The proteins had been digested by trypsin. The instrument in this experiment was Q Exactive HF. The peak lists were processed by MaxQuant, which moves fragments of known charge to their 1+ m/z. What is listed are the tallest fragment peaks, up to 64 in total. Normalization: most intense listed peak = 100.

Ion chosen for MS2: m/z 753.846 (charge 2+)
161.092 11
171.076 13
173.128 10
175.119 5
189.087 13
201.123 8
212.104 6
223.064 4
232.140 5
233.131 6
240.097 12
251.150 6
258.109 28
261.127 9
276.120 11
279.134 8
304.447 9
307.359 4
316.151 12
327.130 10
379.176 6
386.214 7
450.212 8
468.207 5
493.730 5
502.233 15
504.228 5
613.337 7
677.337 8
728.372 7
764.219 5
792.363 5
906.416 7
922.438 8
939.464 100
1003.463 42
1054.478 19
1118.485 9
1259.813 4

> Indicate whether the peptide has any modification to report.
Yes. Modification(s): oxidation on M12.

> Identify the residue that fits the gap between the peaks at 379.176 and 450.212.
It works out to 71.036, which fits alanine (A) (residue mass 71.037).

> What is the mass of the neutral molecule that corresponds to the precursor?
1505.677 Da; that is (m/z − 1.00728) times 2.

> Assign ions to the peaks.
939.464: y9-CH4SO | 1003.463: y9 | 258.109: b3-H2O | 502.233: y9^2 | 171.076: b2-H2O | 189.087: b2 | 316.151: internal SLD | 276.120: b3 | 161.092: a2 | 173.128: internal SL-CO | 327.130: internal DPN | 1118.485: y10 | 677.337: y6 | 450.212: y4 | 201.123: internal SL | 386.214: y4-CH4SO | 613.337: y6-CH4SO | 906.416: y8 | 728.372: y7-CH4SO | 212.104: internal PN | 379.176: y3 | 792.363: y7 | 504.228: b5 | 175.119: y1 | 232.140: y2

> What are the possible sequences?
TSSLDPNDQVAM[Oxidation]GR
Probability: 99%